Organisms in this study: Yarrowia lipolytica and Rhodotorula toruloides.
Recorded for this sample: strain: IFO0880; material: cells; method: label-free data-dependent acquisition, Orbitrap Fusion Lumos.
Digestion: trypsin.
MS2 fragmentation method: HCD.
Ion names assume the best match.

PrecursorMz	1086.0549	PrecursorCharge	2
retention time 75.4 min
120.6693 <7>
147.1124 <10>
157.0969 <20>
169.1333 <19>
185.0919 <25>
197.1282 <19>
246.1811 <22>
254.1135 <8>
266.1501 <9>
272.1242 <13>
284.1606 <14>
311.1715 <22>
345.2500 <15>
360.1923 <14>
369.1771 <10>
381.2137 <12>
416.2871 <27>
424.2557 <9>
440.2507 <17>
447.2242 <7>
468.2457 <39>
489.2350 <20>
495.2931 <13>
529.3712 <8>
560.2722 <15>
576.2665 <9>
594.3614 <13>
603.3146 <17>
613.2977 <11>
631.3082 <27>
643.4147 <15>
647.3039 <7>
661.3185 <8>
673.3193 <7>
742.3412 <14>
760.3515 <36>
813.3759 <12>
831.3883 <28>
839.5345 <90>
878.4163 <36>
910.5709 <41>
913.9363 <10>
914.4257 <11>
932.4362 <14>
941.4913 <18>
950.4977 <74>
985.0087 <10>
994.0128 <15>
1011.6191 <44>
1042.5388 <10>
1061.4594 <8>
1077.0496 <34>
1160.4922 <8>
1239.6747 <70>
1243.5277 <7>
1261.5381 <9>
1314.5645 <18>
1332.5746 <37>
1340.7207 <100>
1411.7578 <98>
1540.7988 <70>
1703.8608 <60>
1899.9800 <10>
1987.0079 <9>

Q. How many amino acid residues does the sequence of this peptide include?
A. It has 20 residues.

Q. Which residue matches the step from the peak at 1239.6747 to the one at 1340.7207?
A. The two peaks differ by 101.0460; this matches threonine (T), residue mass 101.0477.

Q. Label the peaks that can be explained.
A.
147.1124,y1 +K
246.1811,y2 +V
345.2500,y3 +V
416.2871,y4 +A
529.3712,y5 +I
643.4147,y6 +N
839.5345,y8 +PV
910.5709,y9 +A
1011.6191,y10 +T
1239.6747,y11 +C(nem)
1340.7207,y12 +T
1411.7578,y13 +A
1540.7988,y14 +E
1703.8608,y15 +Y
1899.9800,y17 +PV
950.4977,y17^2
1987.0079,y18 +S
994.0128,y18^2
1042.5388,y19^2 +P
185.0919,b2 +SP
272.1242,b3 +S
369.1771,b4 +P
468.2457,b5 +V
631.3082,b6 +Y
760.3515,b7 +E
831.3883,b8 +A
932.4362,b9 +T
1160.4922,b10 +C(nem)
1261.5381,b11 +T
1332.5746,b12 +A
941.4913,y17-H2O^2
985.0087,y18-H2O^2
254.1135,b3-H2O
613.2977,b6-H2O
742.3412,b7-H2O
813.3759,b8-H2O
914.4257,b9-H2O
1243.5277,b11-H2O
1314.5645,b12-H2O
157.0969,a2
440.2507,a5
603.3146,a6
1077.0496,p-H2O^2
169.1333,internal PV-CO
197.1282,internal PV
266.1501,internal SPV-H2O
284.1606,internal SPV
311.1715,internal PVN
360.1923,internal PVY
381.2137,internal PSPV
424.2557,internal PVNI
447.2242,internal SPVY
489.2350,internal PVYE
495.2931,internal PVNIA
560.2722,internal PVYEA
594.3614,internal PVNIAV
661.3185,internal PVYEAT
673.3193,internal PSPVYE

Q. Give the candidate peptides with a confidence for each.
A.
  SPSPVYEATC(nem)TAPVNIAVVK 0.99